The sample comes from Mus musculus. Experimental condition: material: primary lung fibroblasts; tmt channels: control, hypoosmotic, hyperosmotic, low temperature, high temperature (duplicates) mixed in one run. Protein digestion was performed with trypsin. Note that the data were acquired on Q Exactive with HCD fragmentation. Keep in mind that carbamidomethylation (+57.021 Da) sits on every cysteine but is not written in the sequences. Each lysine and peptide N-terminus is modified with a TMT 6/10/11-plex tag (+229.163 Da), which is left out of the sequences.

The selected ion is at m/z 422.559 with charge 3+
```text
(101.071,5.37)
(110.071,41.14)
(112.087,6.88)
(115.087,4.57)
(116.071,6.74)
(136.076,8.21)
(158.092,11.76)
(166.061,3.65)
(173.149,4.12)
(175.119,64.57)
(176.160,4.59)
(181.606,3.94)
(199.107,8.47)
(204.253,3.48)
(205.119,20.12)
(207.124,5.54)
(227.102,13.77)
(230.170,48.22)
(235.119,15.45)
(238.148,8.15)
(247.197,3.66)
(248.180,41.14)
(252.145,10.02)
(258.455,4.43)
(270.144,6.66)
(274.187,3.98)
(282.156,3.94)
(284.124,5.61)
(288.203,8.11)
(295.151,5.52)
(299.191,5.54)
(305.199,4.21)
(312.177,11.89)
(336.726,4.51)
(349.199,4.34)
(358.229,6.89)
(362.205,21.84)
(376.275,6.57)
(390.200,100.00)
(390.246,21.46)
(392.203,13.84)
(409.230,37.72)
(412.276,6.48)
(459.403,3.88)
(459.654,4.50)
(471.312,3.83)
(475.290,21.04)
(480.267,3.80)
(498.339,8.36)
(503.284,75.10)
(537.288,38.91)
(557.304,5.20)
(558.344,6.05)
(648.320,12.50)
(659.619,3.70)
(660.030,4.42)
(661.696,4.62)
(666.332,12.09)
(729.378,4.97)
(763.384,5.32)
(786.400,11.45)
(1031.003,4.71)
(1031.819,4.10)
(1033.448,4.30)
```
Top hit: CLPEGAPHR
Estimated confidence: almost certain, 99%
Other possibilities: none in contention
Mods: only the fixed ones; Chemical formula: C51[13C]4H89N16[15N]O15S; Share of listed intensity explained: 71%; Backbone bonds with an ion: 8 of 8; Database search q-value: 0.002; Termini: one end was not made by the enzyme; Residues the ladder does not order: none
Peaks accounted for: immonium H 110.071; immonium R-NH3 112.087; y1-NH3 158.092; y1 175.119; int. PE-CO 199.107; y3²⁺ 205.119; int. PH-CO 207.124; int. PE 227.102; tag ion 230.170; int. PH 235.119; int. PEG 284.124; y2-NH3 295.151; y2 312.177; a1 362.205; b1 390.200; y3-NH3 392.203; y3 409.230; a2 475.290; y4 480.267; b2 503.284; y5 537.288; y6-H2O 648.320; y6 666.332; b4 729.378; y7 763.384; b5 786.400